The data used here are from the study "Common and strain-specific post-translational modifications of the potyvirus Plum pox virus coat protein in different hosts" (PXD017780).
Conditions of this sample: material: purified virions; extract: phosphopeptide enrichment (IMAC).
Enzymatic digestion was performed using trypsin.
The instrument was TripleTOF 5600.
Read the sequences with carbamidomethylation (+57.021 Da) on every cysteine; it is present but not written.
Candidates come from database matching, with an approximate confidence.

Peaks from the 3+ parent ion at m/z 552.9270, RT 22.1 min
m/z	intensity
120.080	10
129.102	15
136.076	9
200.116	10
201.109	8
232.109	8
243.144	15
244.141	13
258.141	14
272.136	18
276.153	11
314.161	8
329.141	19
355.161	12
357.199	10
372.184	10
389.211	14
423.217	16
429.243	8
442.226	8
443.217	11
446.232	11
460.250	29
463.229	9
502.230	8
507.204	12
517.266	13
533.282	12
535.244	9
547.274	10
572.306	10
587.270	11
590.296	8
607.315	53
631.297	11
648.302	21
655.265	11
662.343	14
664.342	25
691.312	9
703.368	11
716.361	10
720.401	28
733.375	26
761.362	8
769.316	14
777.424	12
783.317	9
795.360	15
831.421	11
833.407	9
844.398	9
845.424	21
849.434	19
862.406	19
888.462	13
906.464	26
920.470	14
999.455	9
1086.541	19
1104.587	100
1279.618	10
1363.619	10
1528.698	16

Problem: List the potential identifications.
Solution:
  KGEGEFFEAEKEEK | secure, 99%

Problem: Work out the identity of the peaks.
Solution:
120.080 Imm-F
129.102 y1-H2O
258.141 y2-H2O
276.153 y2
355.161 b4-NH3
372.184 b4
533.282 y4
648.302 b6
662.343 y5
691.312 b12^2
733.375 y6
795.360 b7
844.398 y7-H2O
862.406 y7
1363.619 b12-H2O
1528.698 y13

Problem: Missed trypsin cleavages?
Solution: 2 (after K1 and K11).

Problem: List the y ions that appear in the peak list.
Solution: y2, y4, y5, y6, y7 and y13.